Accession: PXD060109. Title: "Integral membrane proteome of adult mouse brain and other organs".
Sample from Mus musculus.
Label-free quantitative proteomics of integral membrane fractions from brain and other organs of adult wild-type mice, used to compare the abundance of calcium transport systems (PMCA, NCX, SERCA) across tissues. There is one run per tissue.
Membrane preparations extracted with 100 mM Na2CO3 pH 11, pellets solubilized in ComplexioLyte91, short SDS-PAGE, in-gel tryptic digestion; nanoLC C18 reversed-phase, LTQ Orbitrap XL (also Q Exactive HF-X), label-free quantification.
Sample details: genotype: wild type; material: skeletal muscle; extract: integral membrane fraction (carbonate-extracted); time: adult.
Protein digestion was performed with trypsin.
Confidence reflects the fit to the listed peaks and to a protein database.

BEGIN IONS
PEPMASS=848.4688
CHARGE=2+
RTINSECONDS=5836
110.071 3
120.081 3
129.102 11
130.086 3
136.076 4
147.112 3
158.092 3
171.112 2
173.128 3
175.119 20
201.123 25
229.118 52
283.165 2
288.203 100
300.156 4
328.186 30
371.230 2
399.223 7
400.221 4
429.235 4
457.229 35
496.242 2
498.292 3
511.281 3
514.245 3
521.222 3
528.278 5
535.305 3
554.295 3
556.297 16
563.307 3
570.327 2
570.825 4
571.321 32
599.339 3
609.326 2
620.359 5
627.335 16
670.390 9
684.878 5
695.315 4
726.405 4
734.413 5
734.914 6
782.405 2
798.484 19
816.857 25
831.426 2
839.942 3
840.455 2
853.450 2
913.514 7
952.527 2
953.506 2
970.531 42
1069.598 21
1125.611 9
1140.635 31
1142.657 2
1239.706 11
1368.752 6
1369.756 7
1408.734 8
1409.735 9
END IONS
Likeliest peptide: DIVEVAVGDKVPADIR
Conf.: weak
Other candidates: DIVEVAVGDKVPADLR - weak
Mass alone cannot separate the I and L versions.
Measured neutral mass: 1694.923 Da
Annotated peaks, taking the likeliest candidate:
* 288.203 = y2
* 229.118 = b2
* 970.531 = y9
* 457.229 = b4
* 571.321 = y5
* 1140.635 = y11
* 328.186 = b3
* 201.123 = a2
* 1069.598 = y10
* 175.119 = y1
* 798.484 = y7
* 556.297 = b5
* 627.335 = b6
* 1239.706 = y12
* 670.390 = y6
* 1125.611 = b11
* 1409.735 = b14 M+1
* 1408.734 = b14
* 913.514 = y8
* 1369.756 = y13 M+1
* 399.223 = int(VEVA)
* 1368.752 = y13
* 734.914 = y14^2 M+1
* 620.359 = y12^2
* 684.878 = y13^2
* 734.413 = y14^2
* 570.825 = y11^2
* 300.156 = int(EVA)
* 726.405 = b7
* 400.221 = int(VGDK)
* 429.235 = a4
* 563.307 = b11^2
* 599.339 = a6
* 535.305 = y10^2
* 554.295 = y5-NH3
* 158.092 = y1-NH3
* 171.112 = int(VA)
* 952.527 = y9-H2O
* 953.506 = y9-NH3
* 609.326 = b6-H2O